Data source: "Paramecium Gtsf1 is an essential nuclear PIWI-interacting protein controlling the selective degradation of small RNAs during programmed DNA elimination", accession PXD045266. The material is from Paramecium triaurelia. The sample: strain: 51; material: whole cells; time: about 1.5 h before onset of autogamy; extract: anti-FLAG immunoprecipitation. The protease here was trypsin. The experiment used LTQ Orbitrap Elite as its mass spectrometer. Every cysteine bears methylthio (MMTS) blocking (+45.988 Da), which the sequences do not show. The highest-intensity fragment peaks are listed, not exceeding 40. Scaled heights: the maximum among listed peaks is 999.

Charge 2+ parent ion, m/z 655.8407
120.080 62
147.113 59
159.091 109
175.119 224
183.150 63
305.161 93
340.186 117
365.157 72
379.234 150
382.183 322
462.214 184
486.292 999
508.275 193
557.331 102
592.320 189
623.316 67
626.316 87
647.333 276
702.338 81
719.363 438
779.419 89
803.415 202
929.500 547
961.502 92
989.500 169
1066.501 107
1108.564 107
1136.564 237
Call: [Gln->pyro-Glu]-QNRPLPNWFR
Chance of being right: 99%
Modified residues: cyclisation to pyroglutamate on the N-terminus; Elemental formula: C61H87N19O14; Error: -0.9 ppm; Matched intensity: 63%; Observed mass: 1309.667 Da; Stretches of unproven order: Q1-R3, P4-L5, P6-N7
Fragment ions:
120.080	Imm-F
159.091	Imm-W
175.119	y1
305.161	y2-17
365.157	b3-17
382.183	b3
462.214	b4-17
592.320	b5
647.333	prec-17^2
702.338	y5-17
719.363	y5
803.415	b7
929.500	y7
961.502	a8
989.500	b8
1108.564	a9
1136.564	b9